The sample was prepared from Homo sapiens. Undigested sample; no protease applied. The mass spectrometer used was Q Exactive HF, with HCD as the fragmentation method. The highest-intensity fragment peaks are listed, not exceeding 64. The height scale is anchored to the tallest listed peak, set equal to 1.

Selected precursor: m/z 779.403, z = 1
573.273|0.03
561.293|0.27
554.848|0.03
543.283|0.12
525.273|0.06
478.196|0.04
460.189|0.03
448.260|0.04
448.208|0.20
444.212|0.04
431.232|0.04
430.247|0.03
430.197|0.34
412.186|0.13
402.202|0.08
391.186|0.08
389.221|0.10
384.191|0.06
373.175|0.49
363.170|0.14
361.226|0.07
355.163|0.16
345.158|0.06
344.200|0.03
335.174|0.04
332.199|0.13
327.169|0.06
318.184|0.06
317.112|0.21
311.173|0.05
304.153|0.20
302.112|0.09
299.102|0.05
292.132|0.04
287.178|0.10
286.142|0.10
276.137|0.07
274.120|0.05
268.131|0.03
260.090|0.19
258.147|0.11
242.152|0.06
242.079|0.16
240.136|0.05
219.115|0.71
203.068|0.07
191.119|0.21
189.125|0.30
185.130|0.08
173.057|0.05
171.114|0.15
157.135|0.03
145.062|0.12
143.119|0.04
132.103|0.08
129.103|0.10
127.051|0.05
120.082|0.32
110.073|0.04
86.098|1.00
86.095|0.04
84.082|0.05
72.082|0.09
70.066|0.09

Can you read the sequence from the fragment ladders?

Precursor record: m/z 779.403 | charge 1+ | neutral mass 778.396 Da.

Take water plus a proton (19.018) as the start and read the y series from the C-terminus:
y1 132.103: +113.085 = L/I
y2 189.125: +57.022 = G
y3 304.153: +115.028 = D
y4 391.186: +87.033 = S
y5 448.208: +57.022 = G
y6 561.293: +113.085 = L/I
Last y ion to MH+: 218.11 = tentatively A + F, order unknown

b series (read from the N-terminus; start 1.007, a proton):
b2 219.115: +218.108 = tentatively A + F, order unknown
b3 332.199: +113.084 = L/I
b4 389.221: +57.022 = G

That gives <gap 218.108>LGSDGL; these steps do not settle the rest. L is written for L/I.

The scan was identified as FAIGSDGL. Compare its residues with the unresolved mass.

FA accounts for the 218.108 gap (calc. 218.106).
Whole peptide: calculated 778.386 Da, measured 778.396.

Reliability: 99%
Peak identities: 86.098 = imm L/I, 120.082 = imm F, 127.051 = internal GS-H2O, 132.103 = y(1), 145.062 = internal GS, 157.135 = internal AI-CO, 171.114 = y(2)-H2O, 173.057 = internal DG, 185.130 = internal AI, 189.125 = y(2), 191.119 = a(2), 203.068 = internal SD, 219.115 = b(2), 240.136 = internal IGS-H2O, 242.079 = internal GSD-H2O, 242.152 = internal AIG, 258.147 = internal IGS, 260.090 = internal GSD, 286.142 = y(3)-H2O, 304.153 = y(3), 317.112 = internal GSDG, 332.199 = b(3), 361.226 = a(4), 373.175 = y(4)-H2O, 389.221 = b(4), 391.186 = y(4), 430.197 = y(5)-H2O, 448.208 = y(5), 543.283 = y(6)-H2O, 561.293 = y(6), 573.273 = b(6)-H2O